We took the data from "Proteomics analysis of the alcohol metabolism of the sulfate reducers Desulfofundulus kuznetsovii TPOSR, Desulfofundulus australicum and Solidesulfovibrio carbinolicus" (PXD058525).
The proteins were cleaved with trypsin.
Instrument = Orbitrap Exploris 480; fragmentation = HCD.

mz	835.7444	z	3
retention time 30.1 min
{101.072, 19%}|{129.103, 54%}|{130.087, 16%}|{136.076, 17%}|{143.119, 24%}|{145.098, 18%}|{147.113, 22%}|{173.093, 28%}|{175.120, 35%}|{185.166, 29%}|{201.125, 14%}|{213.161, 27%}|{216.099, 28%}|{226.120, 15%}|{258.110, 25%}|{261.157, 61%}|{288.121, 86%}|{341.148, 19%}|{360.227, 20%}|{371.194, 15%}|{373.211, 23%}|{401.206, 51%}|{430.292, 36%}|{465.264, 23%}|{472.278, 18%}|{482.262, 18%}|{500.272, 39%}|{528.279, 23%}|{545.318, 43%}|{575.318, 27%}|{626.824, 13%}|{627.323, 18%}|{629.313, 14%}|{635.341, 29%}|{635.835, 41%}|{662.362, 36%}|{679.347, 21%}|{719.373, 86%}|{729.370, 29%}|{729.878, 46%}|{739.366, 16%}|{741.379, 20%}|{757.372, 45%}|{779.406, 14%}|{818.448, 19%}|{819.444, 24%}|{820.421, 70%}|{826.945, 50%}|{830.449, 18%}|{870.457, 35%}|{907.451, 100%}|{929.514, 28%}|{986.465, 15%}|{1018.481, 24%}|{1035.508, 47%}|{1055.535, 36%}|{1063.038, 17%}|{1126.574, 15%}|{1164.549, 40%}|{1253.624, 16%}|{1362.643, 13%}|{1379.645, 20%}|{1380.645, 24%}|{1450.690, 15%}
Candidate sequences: {"TADLVQEINAASQEQSTGSSQVNK": "99%"}
Elemental formula: C101H169N31O43 | Calculated mass: 2504.1991 Da | Precursor mass error: +4.9 ppm | Intensity explained: 62% | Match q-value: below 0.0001 | Protein match: Methyl-accepting chemotaxis protein (C3Y92_08820, A0A4P6HJM6) | Position in protein: 577-600 | Measured neutral mass: 2504.211 Da | Residues whose order the peaks leave open: T1-A2, Q6-E7, N9-A10, S12-Q13, G18-S19, S20-Q21
Assignments: 101.072 immonium Q; 129.103 y1-H2O; 130.087 y1-NH3; 145.098 a2; 147.113 y1; 173.093 b2; 185.166 internal LV-CO; 213.161 internal LV; 216.099 internal SQ; 258.110 internal QE; 261.157 y2; 288.121 b3; 360.227 y3; 371.194 internal QEI; 373.211 a4; 401.206 b4; 472.278 a5; 482.262 b5-H2O; 500.272 b5; 575.318 y5; 719.373 y7; 739.366 b7-H2O; 757.372 b7; 820.421 y8; 870.457 b8; 907.451 y9; 1018.481 y10-NH3; 1035.508 y10; 1055.535 b10; 1126.574 b11; 1164.549 y11; 1379.645 y13; 1380.645 y13 iso1; 1450.690 y14